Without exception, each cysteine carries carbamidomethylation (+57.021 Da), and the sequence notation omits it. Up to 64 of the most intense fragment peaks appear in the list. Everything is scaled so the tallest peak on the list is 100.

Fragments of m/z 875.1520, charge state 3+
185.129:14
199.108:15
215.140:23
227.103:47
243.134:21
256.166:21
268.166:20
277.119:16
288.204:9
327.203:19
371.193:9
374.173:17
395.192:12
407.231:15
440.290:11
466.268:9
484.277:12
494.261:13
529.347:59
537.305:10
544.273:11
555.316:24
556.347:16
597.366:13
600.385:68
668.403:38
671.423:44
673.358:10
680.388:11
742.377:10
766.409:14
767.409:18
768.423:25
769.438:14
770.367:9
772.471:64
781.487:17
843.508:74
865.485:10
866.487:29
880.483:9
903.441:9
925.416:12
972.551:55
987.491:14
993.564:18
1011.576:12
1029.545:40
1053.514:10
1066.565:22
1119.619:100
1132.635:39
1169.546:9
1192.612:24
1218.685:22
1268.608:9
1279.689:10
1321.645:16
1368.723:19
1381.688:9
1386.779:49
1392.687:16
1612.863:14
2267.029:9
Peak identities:
- 288.204: y2+ +LR
- 529.347: y5+ +GAL
- 600.385: y6+ +A
- 671.423: y7+ +A
- 772.471: y8+ +T
- 843.508: y9+ +A
- 972.551: y10+ +E
- 1119.619: y11+ +F
- 1218.685: y12+ +V
- 1386.779: y14+ +PA
- 1612.863: y16+ +PE
- 185.129: b2+ +AL
- 256.166: b3+ +A
- 327.203: b4+ +A
- 440.290: b5+ +L
- 555.316: b6+ +D
- 668.403: b7+ +L
- 781.487: b8+ +L
- 1011.576: b10+ +TE
- 537.305: b6-H2O+
- 993.564: b10-H2O+
- 199.108: internal EP-CO
- 215.140: internal LT
- 227.103: internal EP
- 268.166: internal PAV
- 277.119: internal FE
- 371.193: internal AALD
- 395.192: internal PEPA
- 494.261: internal PEPAV
Assignment: ALAALDLLTEPEPAVFEATAAGALLR - near certain, 99%
Molecular formula: C119H195N29O37; Precursor mass error: +2.8 ppm; Intensity explained: 62%; Backbone bonds with an ion: 18 of 25; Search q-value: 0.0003; From protein: Multifunctional cyclase-dehydratase-3-O-methyl transferase TcmN (tcmN3, A0ABY3Z1U1); Species: Streptomyces rimosus; Order taken from the database: A1-L2, T9-E10, P11-E12, P13-A14, G22-L24, L25-R26

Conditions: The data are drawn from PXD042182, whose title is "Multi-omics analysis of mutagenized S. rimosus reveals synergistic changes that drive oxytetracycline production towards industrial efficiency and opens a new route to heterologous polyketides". The material is from Streptomyces rimosus subsp. rimosus. Sample details: material: cells. Peptides were produced with trypsin as the protease. The instrument in this experiment was Q Exactive HF. The peak lists were processed by MaxQuant, which moves fragments of known charge to their 1+ m/z.